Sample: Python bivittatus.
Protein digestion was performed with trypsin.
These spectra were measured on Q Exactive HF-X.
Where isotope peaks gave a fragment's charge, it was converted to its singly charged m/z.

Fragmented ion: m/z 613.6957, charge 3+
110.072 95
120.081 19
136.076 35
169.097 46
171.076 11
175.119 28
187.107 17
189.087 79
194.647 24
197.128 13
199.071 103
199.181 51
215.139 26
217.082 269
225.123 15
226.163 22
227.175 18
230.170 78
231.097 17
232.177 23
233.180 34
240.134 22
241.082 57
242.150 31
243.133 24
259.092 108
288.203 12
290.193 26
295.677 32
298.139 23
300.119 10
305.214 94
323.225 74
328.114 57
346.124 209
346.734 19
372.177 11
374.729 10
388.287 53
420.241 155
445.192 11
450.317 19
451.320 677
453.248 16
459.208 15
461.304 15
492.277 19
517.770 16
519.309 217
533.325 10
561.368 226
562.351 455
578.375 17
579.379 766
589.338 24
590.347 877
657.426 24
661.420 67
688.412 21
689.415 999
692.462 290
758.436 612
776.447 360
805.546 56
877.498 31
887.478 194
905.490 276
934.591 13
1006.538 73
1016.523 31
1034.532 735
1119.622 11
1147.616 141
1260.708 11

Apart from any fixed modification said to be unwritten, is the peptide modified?
Yes, modified as follows: a TMTpro tag on the N-terminus and a TMTpro tag on K11.

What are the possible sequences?
[TMTpro]-DVAVSEELIQK[TMTpro]
Confidence: very high
Could also be: none

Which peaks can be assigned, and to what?
451.320  y(1)
226.163  y(1)²⁺
579.379  y(2)
290.193  y(2)²⁺
692.462  y(3)
346.734  y(3)²⁺
805.546  y(4)
934.591  y(5)
420.241  b(1)
519.309  b(2)
590.347  b(3)
689.415  b(4)
776.447  b(5)
905.490  b(6)
1034.532  b(7)
1147.616  b(8)
1260.708  b(9)
561.368  y(2)-H2O
758.436  b(5)-H2O
887.478  b(6)-H2O
1016.523  b(7)-H2O
562.351  a(3)
661.420  a(4)
877.498  a(6)
1006.538  a(7)
1119.622  a(8)
169.097  internal-VS-H2O
187.107  internal-VS
189.087  internal-SE-CO
199.071  internal-SE-H2O
199.181  internal-LI-CO
215.139  internal-EL-CO
217.082  internal-SE
225.123  internal-EL-H2O
227.175  internal-LI
231.097  internal-EE-CO
241.082  internal-EE-H2O
242.150  internal-IQ
243.133  internal-EL
259.092  internal-EE
328.114  internal-SEE-H2O
346.124  internal-SEE
372.177  internal-EEL
445.192  internal-VSEE
459.208  internal-SEEL
305.214  intact tag

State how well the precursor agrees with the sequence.
The error is +0.4 ppm relative to the theoretical m/z of 613.6955.

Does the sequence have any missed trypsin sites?
No site was missed.